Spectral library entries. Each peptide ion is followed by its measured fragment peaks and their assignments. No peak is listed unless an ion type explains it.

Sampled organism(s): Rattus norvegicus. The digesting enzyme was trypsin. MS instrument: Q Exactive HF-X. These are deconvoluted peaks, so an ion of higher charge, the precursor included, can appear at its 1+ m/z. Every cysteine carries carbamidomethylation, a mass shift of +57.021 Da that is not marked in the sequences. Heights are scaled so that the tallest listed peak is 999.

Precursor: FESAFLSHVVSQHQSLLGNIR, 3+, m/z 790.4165
110.072   368 (imm(H))
120.081   999 (imm(F))
175.119   125 (y1)
209.139   44 (internal HV-CO)
219.112   31 (internal AF)
225.099   120 (internal SH)
237.134   59 (internal HV)
249.124   408 (a2)
266.123   44 (internal QH)
277.119   302 (b2)
324.167   106 (internal SHV)
346.139   128 (b3-H2O)
364.151   160 (b3)
417.176   66 (b4-H2O)
435.187   59 (b4)
459.269   165 (y4)
572.351   146 (y5)
676.381   38 (y12++)
685.432   74 (y6)
772.468   456 (y7)
829.438   46 (y15-NH3++)
837.953   67 (y15++)
883.505   54 (y8-NH3)
900.530   373 (y8)
1003.552   43 (y18++)
1018.501   46 (b9)
1037.586   281 (y9)
1117.566   38 (b10)
1165.645   94 (y10)
1252.686   223 (y11)
1351.737   404 (y12)
1450.813   71 (y13)
1587.877   127 (y14)
1787.982   117 (y16)
2093.113   172 (y19)
Confidence: 0.99